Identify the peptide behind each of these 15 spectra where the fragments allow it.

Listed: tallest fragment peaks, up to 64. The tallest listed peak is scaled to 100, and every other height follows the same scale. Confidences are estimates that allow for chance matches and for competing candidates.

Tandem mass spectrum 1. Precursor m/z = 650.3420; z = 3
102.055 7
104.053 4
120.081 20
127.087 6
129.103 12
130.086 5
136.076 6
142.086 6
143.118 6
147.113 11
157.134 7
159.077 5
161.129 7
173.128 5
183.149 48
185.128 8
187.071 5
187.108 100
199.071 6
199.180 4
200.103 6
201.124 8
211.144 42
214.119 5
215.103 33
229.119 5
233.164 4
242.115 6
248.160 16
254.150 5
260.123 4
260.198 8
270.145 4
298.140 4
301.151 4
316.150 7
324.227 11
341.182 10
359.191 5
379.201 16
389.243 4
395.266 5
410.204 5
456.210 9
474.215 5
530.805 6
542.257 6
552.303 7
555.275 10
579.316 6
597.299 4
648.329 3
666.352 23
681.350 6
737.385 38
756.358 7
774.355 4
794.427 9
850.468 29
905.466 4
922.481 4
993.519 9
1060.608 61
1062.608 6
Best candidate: EGISEVEVLAQIEYELK
Match confidence: highly likely, 90%
Modifications: none; Theoretical neutral mass: 1948.0041 Da; Protein: Putative dipeptidase YkvY (ykvY, O31689); Location: 166-182; Protein's organism: Bacillus subtilis
Peak annotations: 102.055 -> a1, 129.103 -> y1-H2O, 130.086 -> y1-NH3, 136.076 -> imm. Y, 147.113 -> y1, 159.077 -> a2, 187.071 -> b2, 260.198 -> y2, 341.182 -> y5++, 389.243 -> y3, 552.303 -> y4, 597.299 -> b6-H2O, 681.350 -> y5, 794.427 -> y6, 905.466 -> y7-NH3, 922.481 -> y7, 993.519 -> y8

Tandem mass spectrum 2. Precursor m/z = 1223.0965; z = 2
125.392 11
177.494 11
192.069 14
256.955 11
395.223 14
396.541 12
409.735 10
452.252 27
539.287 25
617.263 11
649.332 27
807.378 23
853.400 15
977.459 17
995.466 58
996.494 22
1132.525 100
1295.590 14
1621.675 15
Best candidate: (pyro)-QIGLGSSSGTIDTIHSTSATQSTGR
Match confidence: highly likely, 90%
Modifications: cyclisation to pyroglutamate on the N-terminus; Theoretical neutral mass: 2444.1779 Da; Protein: Flagellar basal-body rod protein FlgG (flgG, P23446); Location: 66-90; Protein's organism: Bacillus subtilis
Peak annotations: 395.223 -> b4, 452.252 -> b5, 539.287 -> b6, 649.332 -> y6, 853.400 -> b10-H2O, 977.459 -> y10-H2O, 995.466 -> y10, 1132.525 -> y11

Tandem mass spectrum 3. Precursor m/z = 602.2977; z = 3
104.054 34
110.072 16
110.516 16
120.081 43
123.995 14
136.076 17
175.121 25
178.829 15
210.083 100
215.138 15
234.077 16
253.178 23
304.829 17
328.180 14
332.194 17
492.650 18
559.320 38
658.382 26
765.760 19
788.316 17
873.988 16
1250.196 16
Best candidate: LEDVLEEMGMVVEGVR
Match confidence: about even, 60%
Peak annotations: 104.054 -> imm. M, 175.121 -> y1, 215.138 -> a2, 559.320 -> y5, 658.382 -> y6

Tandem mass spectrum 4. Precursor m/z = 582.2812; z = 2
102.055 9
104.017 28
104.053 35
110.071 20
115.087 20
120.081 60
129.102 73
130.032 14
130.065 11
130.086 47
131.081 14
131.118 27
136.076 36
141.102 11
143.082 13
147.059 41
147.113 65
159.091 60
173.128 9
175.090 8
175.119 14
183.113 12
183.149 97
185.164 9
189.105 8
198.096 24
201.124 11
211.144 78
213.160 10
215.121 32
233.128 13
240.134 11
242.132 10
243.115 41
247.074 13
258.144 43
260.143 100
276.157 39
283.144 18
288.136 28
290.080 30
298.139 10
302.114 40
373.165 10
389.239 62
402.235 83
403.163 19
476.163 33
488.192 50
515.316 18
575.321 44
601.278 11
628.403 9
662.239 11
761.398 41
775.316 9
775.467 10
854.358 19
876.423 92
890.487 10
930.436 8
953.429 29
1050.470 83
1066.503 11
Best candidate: LC[+71.0371]DWWLEK
Match confidence: highly likely, 90%
Protein: SPbeta prophage-derived pesticidal crystal protein-like YokG (yokG, O32000); Location: 80-87; Protein's organism: Bacillus subtilis
Peak annotations: 102.055 -> imm. E, 129.102 -> y1-H2O, 130.086 -> y1-NH3, 147.113 -> y1, 159.091 -> imm. W, 258.144 -> y2-H2O, 260.143 -> a2, 276.157 -> y2, 288.136 -> b2, 389.239 -> y3, 403.163 -> b3, 488.192 -> int DWW, 575.321 -> y4, 601.278 -> int DWWL, 662.239 -> int C[+71.0371]DWW, 761.398 -> y5, 775.316 -> b5, 876.423 -> y6, 1050.470 -> y7

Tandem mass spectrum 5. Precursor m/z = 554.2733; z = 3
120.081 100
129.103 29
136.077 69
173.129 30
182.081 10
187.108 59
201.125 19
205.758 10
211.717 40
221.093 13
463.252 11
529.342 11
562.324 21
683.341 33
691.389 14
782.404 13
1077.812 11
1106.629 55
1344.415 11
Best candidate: DVTVESTFVGYSQTK
Match confidence: about even, 60%
Peak annotations: 120.081 -> imm. F, 129.103 -> y1-H2O, 136.077 -> imm. Y, 173.129 -> int VT-CO, 187.108 -> a2, 201.125 -> int VT, 221.093 -> int GY, 463.252 -> y4, 683.341 -> y6, 782.404 -> y7

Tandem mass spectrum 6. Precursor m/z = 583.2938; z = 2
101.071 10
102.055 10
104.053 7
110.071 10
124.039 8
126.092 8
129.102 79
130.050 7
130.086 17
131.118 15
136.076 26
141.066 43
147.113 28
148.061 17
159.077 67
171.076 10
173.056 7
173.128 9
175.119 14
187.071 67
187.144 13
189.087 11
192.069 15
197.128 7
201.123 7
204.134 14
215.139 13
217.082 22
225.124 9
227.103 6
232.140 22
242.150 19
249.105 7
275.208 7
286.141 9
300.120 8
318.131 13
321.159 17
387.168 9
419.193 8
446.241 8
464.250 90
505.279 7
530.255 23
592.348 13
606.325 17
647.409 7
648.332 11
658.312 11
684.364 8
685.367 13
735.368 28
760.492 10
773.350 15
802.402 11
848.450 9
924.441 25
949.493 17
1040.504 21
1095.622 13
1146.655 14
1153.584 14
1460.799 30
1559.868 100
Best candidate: TDTLETAIC[+71.0371]K
Match confidence: highly likely, 90%
Protein: Acetoin utilization protein AcuB (acuB, P39066); Location: 17-26; Protein's organism: Bacillus subtilis
Peak annotations: 102.055 -> imm. E, 129.102 -> y1-H2O, 130.086 -> y1-NH3, 147.113 -> y1, 189.087 -> a2, 217.082 -> b2, 300.120 -> b3-H2O, 318.131 -> b3, 321.159 -> y2, 505.279 -> y4, 606.325 -> y5, 735.368 -> y6, 848.450 -> y7, 949.493 -> y8

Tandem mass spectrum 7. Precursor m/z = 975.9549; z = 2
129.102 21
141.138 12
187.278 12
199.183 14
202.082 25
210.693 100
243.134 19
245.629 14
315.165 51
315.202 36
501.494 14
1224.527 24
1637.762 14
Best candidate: NSLIEAVCELDEELMDK
Match confidence: about even, 60%
Peak annotations: 129.102 -> y1-H2O, 202.082 -> b2, 315.165 -> b3, 1224.527 -> y10

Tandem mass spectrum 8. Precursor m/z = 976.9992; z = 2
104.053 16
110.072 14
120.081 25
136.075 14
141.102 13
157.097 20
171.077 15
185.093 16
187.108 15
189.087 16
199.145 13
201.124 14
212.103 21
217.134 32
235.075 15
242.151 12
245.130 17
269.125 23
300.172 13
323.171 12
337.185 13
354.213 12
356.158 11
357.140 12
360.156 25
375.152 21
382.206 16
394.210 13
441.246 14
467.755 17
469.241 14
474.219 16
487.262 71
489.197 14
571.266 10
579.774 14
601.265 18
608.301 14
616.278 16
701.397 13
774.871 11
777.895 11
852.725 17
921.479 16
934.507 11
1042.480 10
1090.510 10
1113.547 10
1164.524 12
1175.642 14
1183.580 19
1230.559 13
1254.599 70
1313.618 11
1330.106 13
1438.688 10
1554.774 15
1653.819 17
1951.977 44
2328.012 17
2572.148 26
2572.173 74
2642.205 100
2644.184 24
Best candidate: IWGGTALADFGYTIPSQR
Match confidence: highly likely, 90%
Modifications: none; Theoretical neutral mass: 1951.9792 Da; Protein: Mannose-6-phosphate isomerase ManA (manA, O31646); Location: 16-33; Protein's organism: Bacillus subtilis
Peak annotations: 120.081 -> imm. F, 136.075 -> imm. Y, 300.172 -> b2, 487.262 -> y4, 701.397 -> y6, 921.479 -> y8, 1183.580 -> y10, 1254.599 -> y11, 1653.819 -> y16

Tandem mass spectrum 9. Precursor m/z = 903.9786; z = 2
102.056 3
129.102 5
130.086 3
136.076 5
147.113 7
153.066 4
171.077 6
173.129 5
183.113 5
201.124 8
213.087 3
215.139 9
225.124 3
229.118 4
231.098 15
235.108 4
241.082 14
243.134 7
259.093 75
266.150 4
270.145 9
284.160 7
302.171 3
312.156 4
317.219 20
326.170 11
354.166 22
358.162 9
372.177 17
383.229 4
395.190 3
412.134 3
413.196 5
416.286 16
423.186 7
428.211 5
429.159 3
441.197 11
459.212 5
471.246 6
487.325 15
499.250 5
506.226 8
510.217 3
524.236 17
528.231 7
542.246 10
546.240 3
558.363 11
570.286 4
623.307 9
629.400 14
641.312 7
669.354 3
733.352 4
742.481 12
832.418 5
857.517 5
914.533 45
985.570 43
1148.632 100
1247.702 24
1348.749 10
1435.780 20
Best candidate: EEISTVYAGDIAAAVGLK
Match confidence: almost certain, 99%
Modifications: none; Theoretical neutral mass: 1805.9411 Da; Protein: Elongation factor G (fusA, P80868); Location: 363-380; Protein's organism: Bacillus subtilis
Peak annotations: 102.056 -> a1, 129.102 -> y1-H2O, 130.086 -> y1-NH3, 136.076 -> imm. Y, 147.113 -> y1, 173.129 -> int IS-CO, 183.113 -> int IS-H2O, 201.124 -> int IS, 215.139 -> int EI-CO, 225.124 -> int EI-H2O, 229.118 -> int DI, 231.098 -> a2, 235.108 -> int YA, 241.082 -> b2-H2O, 243.134 -> int EI, 259.093 -> b2, 284.160 -> int IST-H2O, 302.171 -> int IST, 317.219 -> y3, 354.166 -> b3-H2O, 372.177 -> b3, 416.286 -> y4, 441.197 -> b4-H2O, 459.212 -> b4, 487.325 -> y5, 542.246 -> b5-H2O, 558.363 -> y6, 629.400 -> y7, 641.312 -> b6-H2O, 742.481 -> y8, 857.517 -> y9, 914.533 -> y10, 985.570 -> y11, 1148.632 -> y12, 1247.702 -> y13, 1348.749 -> y14, 1435.780 -> y15

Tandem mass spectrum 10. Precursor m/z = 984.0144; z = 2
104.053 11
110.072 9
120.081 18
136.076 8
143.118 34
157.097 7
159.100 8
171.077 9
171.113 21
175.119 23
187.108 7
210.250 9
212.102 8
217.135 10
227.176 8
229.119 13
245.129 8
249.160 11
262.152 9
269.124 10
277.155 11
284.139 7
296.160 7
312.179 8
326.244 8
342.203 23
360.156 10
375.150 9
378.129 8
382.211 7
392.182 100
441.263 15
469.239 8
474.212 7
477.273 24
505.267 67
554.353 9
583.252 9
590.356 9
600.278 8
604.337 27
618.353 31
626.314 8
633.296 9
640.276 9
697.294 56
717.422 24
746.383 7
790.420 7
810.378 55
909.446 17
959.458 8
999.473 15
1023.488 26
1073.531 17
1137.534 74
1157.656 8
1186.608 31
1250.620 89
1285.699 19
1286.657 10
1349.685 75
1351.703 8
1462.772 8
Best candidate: IYDLIVLNNVLGGSM(ox)SSR
Match confidence: almost certain, 99%
Modifications: oxidation on M15; Theoretical neutral mass: 1966.0194 Da; Protein: Uncharacterized zinc protease YmxG (ymxG, Q04805); Location: 251-268; Protein's organism: Bacillus subtilis
Peak annotations: 104.053 -> imm. M, 136.076 -> imm. Y, 143.118 -> int LG-CO, 171.113 -> int LG, 175.119 -> y1, 227.176 -> int LI, 229.119 -> int DL, 249.160 -> a2, 262.152 -> y2, 277.155 -> b2, 326.244 -> int LIV, 342.203 -> int DLI, 392.182 -> b3, 477.273 -> a4, 505.267 -> b4, 583.252 -> y5, 590.356 -> a5, 618.353 -> b5, 633.296 -> y7-CH4SO, 640.276 -> y6, 697.294 -> y7, 717.422 -> b6, 746.383 -> y8-CH4SO, 810.378 -> y8, 909.446 -> y9, 1023.488 -> y10, 1073.531 -> y11-CH4SO, 1137.534 -> y11, 1157.656 -> b10, 1250.620 -> y12, 1349.685 -> y13, 1462.772 -> y14

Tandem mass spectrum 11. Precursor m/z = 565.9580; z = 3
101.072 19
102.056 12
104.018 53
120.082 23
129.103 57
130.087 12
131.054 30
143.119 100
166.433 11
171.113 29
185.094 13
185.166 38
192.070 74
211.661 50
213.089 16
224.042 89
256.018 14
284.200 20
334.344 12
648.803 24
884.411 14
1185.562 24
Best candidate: GLLVQTEASFEDMKK
Match confidence: highly likely, 90%
Modifications: none; Theoretical neutral mass: 1694.8549 Da; Protein: Putative sensory transducer protein YvaQ (yvaQ, O32239); Location: 143-157; Protein's organism: Bacillus subtilis
Peak annotations: 101.072 -> imm. Q, 102.056 -> imm. E, 120.082 -> imm. F, 129.103 -> y1-H2O, 130.087 -> y1-NH3, 143.119 -> a2, 171.113 -> b2, 284.200 -> b3, 648.803 -> y11-NH3++, 884.411 -> y7, 1185.562 -> y10

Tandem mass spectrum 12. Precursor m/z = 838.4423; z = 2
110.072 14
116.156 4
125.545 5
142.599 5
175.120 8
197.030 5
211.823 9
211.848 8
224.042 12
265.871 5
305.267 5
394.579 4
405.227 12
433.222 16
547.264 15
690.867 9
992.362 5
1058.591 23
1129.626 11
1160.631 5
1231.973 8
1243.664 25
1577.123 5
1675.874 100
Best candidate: (pyro)-QIAHNAGLEGSVIVER
Match confidence: highly likely, 90%
Modifications: cyclisation to pyroglutamate on the N-terminus; Theoretical neutral mass: 1674.8689 Da; Protein: Chaperonin GroEL (groEL, P28598); Location: 450-465; Protein's organism: Bacillus subtilis
Peak annotations: 110.072 -> imm. H, 175.120 -> y1, 405.227 -> a4, 433.222 -> b4, 547.264 -> b5, 690.867 -> y13++, 1058.591 -> y10, 1129.626 -> y11, 1243.664 -> y12, 1675.874 -> prec

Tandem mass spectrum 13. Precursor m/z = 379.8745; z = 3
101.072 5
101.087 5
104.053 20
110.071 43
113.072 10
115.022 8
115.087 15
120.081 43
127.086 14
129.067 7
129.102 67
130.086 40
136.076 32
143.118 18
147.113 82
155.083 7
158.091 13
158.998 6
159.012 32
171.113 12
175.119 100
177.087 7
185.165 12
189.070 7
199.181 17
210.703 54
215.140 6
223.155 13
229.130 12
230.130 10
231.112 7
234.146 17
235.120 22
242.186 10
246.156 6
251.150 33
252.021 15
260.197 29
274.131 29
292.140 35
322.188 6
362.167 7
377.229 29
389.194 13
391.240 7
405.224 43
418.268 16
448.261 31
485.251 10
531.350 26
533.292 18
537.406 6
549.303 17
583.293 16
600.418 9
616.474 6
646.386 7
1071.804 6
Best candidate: GPHLPSTGMIK
Match confidence: almost certain, 99%
Modifications: none; Theoretical neutral mass: 1136.6012 Da; Protein: Threonine--tRNA ligase 2 (thrZ, P18256); Location: 186-196; Protein's organism: Bacillus subtilis
Peak annotations: 104.053 -> imm. M, 110.071 -> imm. H, 127.086 -> a2, 129.102 -> y1-H2O, 130.086 -> y1-NH3, 147.113 -> y1, 155.083 -> b2, 242.186 -> y2-H2O, 260.197 -> y2, 274.131 -> b3-H2O, 292.140 -> b3, 377.229 -> a4, 391.240 -> y3, 405.224 -> b4, 448.261 -> y4, 549.303 -> y5

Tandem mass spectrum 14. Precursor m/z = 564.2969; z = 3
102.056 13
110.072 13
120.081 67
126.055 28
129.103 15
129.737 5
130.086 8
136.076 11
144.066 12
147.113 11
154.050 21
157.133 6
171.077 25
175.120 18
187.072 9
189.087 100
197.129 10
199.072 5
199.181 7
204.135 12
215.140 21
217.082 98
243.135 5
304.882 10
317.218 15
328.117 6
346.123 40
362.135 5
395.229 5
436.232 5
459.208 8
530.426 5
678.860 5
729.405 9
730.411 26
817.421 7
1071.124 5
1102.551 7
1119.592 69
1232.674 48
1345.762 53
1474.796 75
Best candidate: SEELIGEVLREFNR
Match confidence: highly likely, 90%
Modifications: none; Theoretical neutral mass: 1689.8686 Da; Protein: Aldo-keto reductase IolS (iolS, P46336); Location: 63-76; Protein's organism: Bacillus subtilis
Peak annotations: 102.056 -> imm. E, 120.081 -> imm. F, 175.120 -> y1, 187.072 -> int GE, 189.087 -> a2, 199.072 -> b2-H2O, 215.140 -> int EL-CO, 217.082 -> b2, 243.135 -> int EL, 328.117 -> b3-H2O, 346.123 -> b3, 436.232 -> y3, 459.208 -> b4, 817.421 -> y6-NH3, 1102.551 -> y9-NH3, 1119.592 -> y9, 1232.674 -> y10, 1345.762 -> y11, 1474.796 -> y12

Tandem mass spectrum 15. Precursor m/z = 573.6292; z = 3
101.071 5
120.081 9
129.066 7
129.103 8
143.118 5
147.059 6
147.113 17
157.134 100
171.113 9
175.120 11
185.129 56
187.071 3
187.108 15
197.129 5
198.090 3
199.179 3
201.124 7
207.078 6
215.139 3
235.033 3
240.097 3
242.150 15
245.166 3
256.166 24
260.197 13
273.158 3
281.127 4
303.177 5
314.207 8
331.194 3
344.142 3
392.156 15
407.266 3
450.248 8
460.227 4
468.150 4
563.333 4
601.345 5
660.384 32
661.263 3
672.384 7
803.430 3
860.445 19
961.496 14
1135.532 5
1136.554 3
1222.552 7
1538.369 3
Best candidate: AIALGASC[+71.0371]TGMAGHFLK
Match confidence: highly likely, 90%
Protein: Isopentenyl-diphosphate delta-isomerase (fni, P50740); Location: 269-285; Protein's organism: Bacillus subtilis
Peak annotations: 101.071 -> int GA-CO, 120.081 -> imm. F, 129.066 -> int GA, 129.103 -> y1-H2O, 143.118 -> int LG-CO, 147.113 -> y1, 157.134 -> a2, 171.113 -> int LG, 185.129 -> b2, 242.150 -> int ALG, 256.166 -> b3, 260.197 -> y2, 407.266 -> y3, 601.345 -> y5, 672.384 -> y6, 803.430 -> y7, 860.445 -> y8, 961.496 -> y9, 1135.532 -> y10

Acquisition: Species sampled: Bacillus subtilis subsp. subtilis str. 168. Cleavage enzyme: trypsin. MS instrument: Q Exactive.